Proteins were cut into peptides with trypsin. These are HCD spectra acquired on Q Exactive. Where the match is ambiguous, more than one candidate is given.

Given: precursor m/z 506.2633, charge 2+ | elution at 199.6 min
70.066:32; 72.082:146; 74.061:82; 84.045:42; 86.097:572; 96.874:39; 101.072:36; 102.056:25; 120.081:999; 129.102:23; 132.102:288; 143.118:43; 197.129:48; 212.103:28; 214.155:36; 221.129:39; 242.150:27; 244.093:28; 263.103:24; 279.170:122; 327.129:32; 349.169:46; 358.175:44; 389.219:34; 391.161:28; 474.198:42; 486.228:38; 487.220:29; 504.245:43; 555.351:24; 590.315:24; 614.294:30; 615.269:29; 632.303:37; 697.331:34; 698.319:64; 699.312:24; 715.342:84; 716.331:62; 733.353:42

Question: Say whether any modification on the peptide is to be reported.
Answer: No, none to report.

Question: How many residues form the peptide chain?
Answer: It has 8 residues.

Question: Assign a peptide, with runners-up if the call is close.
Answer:
1. QLFDQTFI [confident]

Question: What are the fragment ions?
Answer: 74.06 = imm(T), 84.05 = imm(Q-NH3), 86.10 = imm(L/I), 101.07 = a1, 120.08 = imm(F), 132.10 = y1, 214.16 = a2, 242.15 = b2, 244.09 = DQ internal, 263.10 = FD internal, 279.17 = y2, 389.22 = b3, 391.16 = FDQ internal, 487.22 = b4-NH3, 504.25 = b4, 614.29 = b5-H2O, 632.30 = b5, 715.34 = b6-H2O, 716.33 = b6-NH3, 733.35 = b6

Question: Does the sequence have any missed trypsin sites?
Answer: No.

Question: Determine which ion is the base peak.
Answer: The ion at m/z 120.081 is imm(F), corresponding to the immonium ion of phenylalanine.

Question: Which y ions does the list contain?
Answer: y1 and y2.